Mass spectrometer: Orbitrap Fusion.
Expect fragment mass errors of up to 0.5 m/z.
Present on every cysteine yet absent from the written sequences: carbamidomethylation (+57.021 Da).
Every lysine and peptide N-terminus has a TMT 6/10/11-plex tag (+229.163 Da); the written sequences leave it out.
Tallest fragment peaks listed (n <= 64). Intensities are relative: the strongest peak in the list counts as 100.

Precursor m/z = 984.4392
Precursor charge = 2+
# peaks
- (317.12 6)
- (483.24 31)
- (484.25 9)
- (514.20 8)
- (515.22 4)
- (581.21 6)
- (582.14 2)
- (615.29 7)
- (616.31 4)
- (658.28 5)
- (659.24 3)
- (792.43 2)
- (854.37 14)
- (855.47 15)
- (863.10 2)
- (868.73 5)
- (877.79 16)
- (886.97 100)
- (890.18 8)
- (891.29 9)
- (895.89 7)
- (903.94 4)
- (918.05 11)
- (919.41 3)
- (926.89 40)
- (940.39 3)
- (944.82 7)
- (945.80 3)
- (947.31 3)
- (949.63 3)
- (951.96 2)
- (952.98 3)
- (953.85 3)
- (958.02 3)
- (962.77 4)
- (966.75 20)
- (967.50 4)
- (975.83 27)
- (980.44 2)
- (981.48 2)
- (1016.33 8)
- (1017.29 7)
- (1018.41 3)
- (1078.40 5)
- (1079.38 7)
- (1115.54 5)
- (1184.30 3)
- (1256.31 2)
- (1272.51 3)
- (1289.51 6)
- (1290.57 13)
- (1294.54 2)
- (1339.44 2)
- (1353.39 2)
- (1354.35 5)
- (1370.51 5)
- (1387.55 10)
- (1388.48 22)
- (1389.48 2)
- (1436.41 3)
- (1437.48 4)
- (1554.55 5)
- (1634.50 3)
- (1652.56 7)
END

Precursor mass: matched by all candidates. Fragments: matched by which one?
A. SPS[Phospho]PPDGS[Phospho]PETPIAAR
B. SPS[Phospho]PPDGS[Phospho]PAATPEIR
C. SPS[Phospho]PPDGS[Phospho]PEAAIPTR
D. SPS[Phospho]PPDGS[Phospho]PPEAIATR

Answer: B
Matching the b and y ions to the spectrum gives 9 for A, 12 for B, 9 for C and 10 for D.

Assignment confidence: 0.95
Competing matches: S[Phospho]PSPPDGS[Phospho]PAATPEIR (confidence 0.05)
Ion assignments for the leading candidate: 483.24 (b3-H3PO4); 854.37 (y8); 1290.57 (y12); 1387.55 (y13); 484.25 (b3-H3PO4 isotope); 1016.33 (b8-H3PO4); 890.18 (b6); 514.20 (y4); 615.29 (y5); 1652.56 (a14); 317.12 (b1); 1289.51 (y13-H3PO4); 581.21 (b3); 1554.55 (y14); 1370.51 (y13-NH3); 1078.40 (y10); 1436.41 (b12-H2O); 1272.51 (y12-H2O); 1634.50 (y15-NH3); 1184.30 (b10-H3PO4); 919.41 (a7); 947.31 (b7); 1353.39 (b11); 980.44 (y10-H3PO4); 792.43 (b6-H3PO4); 582.14 (b3 isotope)